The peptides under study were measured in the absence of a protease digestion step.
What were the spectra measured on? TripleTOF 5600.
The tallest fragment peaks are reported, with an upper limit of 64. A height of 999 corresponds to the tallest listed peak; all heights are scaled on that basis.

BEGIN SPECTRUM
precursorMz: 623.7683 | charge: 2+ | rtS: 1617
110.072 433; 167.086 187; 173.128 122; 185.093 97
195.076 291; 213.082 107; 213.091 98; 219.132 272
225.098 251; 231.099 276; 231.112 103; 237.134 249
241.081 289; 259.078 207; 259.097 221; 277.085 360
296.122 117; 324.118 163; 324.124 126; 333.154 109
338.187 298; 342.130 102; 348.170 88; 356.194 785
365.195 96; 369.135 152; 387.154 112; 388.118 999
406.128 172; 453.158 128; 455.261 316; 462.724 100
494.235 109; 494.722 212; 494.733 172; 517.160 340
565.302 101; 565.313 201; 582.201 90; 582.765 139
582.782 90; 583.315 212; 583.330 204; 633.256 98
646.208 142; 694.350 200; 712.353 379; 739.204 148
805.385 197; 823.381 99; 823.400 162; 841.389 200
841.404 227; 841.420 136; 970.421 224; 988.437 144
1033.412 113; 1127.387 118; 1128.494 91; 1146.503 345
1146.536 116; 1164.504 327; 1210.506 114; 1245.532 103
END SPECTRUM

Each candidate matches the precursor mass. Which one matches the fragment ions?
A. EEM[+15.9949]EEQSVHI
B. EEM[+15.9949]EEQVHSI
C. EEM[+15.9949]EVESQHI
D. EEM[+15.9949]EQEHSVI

EEM[+15.9949]EEQVHSI (B).

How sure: confident
Annotation:
ion	m/z
y2	219.132
y3	356.194
y4	455.261
y5	583.315
y6	712.353
y7	841.404
y8	988.437
y8^2+	494.722
b2	259.097
b3	406.128
y3-H2O	338.187
y5-H2O	565.313
y6-H2O	694.350
y6-NH3^2+	348.170
y7-H2O	823.400
y8-H2O	970.421
y8-CH4SO^2+	462.724
b2-H2O	241.081
b3-CH4SO	342.130
b3-H2O	388.118
b4-H2O	517.160
b5-H2O	646.208
a2	231.099
internal HS	225.098
internal VH	237.134
internal EM[+15.9949]	277.085
internal QVH	365.195
internal EQVH	494.235
imm. H	110.072